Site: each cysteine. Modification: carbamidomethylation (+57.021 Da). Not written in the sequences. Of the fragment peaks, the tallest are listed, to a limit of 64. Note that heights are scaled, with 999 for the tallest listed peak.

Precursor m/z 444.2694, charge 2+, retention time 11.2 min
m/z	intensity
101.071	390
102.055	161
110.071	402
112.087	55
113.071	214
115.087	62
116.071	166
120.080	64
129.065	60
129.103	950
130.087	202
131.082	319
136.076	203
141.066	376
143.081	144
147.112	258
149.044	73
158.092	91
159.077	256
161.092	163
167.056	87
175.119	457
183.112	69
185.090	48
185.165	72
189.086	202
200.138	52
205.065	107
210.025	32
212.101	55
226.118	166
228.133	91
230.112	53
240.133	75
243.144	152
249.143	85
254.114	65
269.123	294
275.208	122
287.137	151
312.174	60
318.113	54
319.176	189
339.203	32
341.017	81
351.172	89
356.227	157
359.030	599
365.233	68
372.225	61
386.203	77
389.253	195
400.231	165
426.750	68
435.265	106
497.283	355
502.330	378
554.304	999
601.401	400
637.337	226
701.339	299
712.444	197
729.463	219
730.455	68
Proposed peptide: GTQVINKK
How sure: 0.99
Molecular formula: C38H70N12O12 | Monoisotopic mass: 886.5236 Da | Precursor mass error: +0.7 ppm | Share of listed intensity explained: 42% | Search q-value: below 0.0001 | Precursor neutral mass: 886.524 Da | Order not shown by the fragments: G1-T2
Identified fragments: 129.103 y1-H2O, 601.401 y5, 101.071 immonium Q, 502.330 y4, 141.066 b2-H2O, 131.082 a2, 269.123 b3-H2O, 147.112 y1, 159.077 b2, 729.463 y6, 130.087 y1-NH3, 712.444 y6-NH3, 389.253 y3, 356.227 internal-INK, 287.137 b3, 275.208 y2, 435.265 prec-H2O(2+), 386.203 b4, 365.233 y6(2+), 372.225 y3-NH3

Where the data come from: The origin of the sample is Arabidopsis thaliana. Sample details: strain: Col-0; material: seedling nuclei; time: 15-day-old seedlings; medium: MS medium with 1% sucrose; extract: nuclear protein extract. Protein digestion was performed with trypsin. Tandem mass spectra were obtained on Q Exactive Plus.